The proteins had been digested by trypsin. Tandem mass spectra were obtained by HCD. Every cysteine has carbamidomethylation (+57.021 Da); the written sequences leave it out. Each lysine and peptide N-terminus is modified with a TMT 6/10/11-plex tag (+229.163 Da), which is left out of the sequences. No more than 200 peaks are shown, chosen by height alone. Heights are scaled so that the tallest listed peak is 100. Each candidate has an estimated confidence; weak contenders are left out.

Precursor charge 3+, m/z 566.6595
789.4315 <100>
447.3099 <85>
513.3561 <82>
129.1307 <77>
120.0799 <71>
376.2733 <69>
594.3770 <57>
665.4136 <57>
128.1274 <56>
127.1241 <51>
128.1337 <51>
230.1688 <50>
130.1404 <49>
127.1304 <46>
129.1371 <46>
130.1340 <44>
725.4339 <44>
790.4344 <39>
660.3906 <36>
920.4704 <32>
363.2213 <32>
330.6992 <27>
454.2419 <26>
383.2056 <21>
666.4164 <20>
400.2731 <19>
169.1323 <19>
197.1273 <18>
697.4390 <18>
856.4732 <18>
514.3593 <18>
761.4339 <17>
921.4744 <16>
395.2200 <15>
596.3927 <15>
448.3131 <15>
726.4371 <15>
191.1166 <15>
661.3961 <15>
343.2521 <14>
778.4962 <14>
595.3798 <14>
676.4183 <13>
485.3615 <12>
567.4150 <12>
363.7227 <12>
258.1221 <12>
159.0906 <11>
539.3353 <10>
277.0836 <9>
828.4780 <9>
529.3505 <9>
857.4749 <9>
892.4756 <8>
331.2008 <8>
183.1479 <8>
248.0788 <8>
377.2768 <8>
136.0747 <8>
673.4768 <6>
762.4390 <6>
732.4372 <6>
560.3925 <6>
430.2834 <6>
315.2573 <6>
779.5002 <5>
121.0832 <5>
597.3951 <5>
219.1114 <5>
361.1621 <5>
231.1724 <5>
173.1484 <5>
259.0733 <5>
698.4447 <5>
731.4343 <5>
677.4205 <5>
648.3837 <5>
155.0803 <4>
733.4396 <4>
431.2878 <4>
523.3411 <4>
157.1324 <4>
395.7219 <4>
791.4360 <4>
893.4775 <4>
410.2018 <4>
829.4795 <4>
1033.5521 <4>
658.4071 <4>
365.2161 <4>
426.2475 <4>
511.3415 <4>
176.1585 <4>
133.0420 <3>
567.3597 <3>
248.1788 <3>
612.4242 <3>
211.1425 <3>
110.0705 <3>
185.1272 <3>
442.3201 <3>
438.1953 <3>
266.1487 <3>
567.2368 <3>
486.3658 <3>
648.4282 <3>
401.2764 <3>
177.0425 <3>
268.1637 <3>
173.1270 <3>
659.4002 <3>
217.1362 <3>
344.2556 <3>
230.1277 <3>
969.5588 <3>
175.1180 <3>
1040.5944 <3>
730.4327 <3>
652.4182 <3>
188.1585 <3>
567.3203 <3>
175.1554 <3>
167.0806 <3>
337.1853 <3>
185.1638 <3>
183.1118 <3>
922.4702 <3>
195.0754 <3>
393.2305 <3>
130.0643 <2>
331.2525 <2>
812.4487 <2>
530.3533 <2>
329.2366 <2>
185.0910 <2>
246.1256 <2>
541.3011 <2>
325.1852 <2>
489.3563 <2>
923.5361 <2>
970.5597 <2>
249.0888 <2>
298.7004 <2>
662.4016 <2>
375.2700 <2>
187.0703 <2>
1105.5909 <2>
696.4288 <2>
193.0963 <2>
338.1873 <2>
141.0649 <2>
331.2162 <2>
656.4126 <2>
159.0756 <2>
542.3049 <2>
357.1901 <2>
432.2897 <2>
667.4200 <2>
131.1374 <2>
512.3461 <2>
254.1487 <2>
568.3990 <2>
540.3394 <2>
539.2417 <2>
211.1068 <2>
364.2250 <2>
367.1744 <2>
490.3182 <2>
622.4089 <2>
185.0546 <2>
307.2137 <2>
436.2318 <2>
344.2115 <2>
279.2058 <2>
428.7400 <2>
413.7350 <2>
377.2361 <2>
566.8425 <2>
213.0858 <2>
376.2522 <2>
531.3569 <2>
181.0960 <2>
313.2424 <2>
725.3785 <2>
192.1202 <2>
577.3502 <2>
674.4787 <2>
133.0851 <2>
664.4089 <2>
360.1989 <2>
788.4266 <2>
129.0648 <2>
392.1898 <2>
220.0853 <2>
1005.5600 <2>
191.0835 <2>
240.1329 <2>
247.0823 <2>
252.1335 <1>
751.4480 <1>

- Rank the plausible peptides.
  LGLM[Oxidation]EMIAFAK
Reliability: almost certain, 99%

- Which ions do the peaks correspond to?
  120.0799 [F immonium] | 121.0832 [F immonium iso1] | 127.1241 [tag reporter] | 127.1304 [tag reporter] | 128.1274 [tag reporter] | 128.1337 [tag reporter] | 129.1307 [tag reporter] | 129.1371 [tag reporter] | 130.1340 [tag reporter] | 130.1404 [tag reporter] | 131.1374 [tag reporter] | 157.1324 [internal IA-CO] | 185.1272 [internal IA] | 191.1166 [internal AF-CO] | 192.1202 [internal AF-CO iso1] | 219.1114 [internal AF] | 230.1688 [cleaved tag] | 231.1724 [cleaved tag iso1] | 249.0888 [internal M[Oxidation]E-CO] | 259.0733 [internal M[Oxidation]E-H2O] | 277.0836 [internal M[Oxidation]E] | 315.2573 [a1] | 343.2521 [b1] | 344.2556 [b1 iso1] | 376.2733 [y1] | 377.2768 [y1 iso1] | 400.2731 [b2] | 401.2764 [b2 iso1] | 430.2834 [y2-NH3] | 447.3099 [y2] | 448.3131 [y2 iso1] | 485.3615 [a3] | 486.3658 [a3 iso1] | 513.3561 [b3] | 514.3593 [b3 iso1] | 577.3502 [y3-NH3] | 594.3770 [y3] | 595.3798 [y3 iso1] | 596.3927 [b4-CH4SO] | 597.3951 [b4-CH4SO iso1] | 648.3837 [y4-NH3] | 660.3906 [b4] | 661.3961 [b4 iso1] | 662.4016 [b4 iso2] | 665.4136 [y4] | 666.4164 [y4 iso1] | 667.4200 [y4 iso2] | 725.4339 [b5-CH4SO] | 726.4371 [b5-CH4SO iso1] | 761.4339 [a5] | 762.4390 [a5 iso1] | 778.4962 [y5] | 779.5002 [y5 iso1] | 789.4315 [b5] | 790.4344 [b5 iso1] | 791.4360 [b5 iso2] | 856.4732 [b6-CH4SO] | 857.4749 [b6-CH4SO iso1] | 892.4756 [a6] | 893.4775 [a6 iso1] | 920.4704 [b6] | 921.4744 [b6 iso1] | 922.4702 [b6 iso2] | 969.5588 [b7-CH4SO] | 970.5597 [b7-CH4SO iso1] | 1005.5600 [a7] | 1033.5521 [b7] | 1040.5944 [b8-CH4SO]

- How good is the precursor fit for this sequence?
  The mass error is -5.6 ppm, as the calculated m/z is 566.6627.